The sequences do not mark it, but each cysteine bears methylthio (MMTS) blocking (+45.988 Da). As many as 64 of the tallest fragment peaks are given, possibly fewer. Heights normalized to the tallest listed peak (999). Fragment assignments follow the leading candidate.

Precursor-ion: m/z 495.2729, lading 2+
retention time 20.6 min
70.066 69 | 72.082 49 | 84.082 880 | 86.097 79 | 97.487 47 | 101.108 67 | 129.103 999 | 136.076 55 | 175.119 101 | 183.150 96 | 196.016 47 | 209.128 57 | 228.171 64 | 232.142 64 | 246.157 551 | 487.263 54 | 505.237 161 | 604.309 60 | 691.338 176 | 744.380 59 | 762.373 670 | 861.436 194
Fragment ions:
y1 +R 175.12
y2 +A 246.16
y5 +SGD 505.24
y6 +V 604.31
y7 +S 691.34
y8 +A 762.37
y9 +V 861.44
b2 +KV 228.17
a1 101.11
imm V 72.08
imm K-NH3 84.08
Ranked matches:
1) KVASVSGDAR	99%
Mods: none | Theoretical neutral mass: 988.5302 Da | Mass error: +1.1 ppm | Share of listed intensity explained: 65% | Bonds covered: 7 of 9 | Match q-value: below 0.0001 | Source protein: Origin recognition complex subunit 1 (ORC1, P54784) | Precursor neutral mass: 988.531 Da

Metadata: Sample: Saccharomyces cerevisiae. Sample details: material: whole cell lysate, affinity pulldown eluate; medium: YPD; time: mid-exponential phase. Proteins were proteolysed with trypsin. Source instrument: Q Exactive.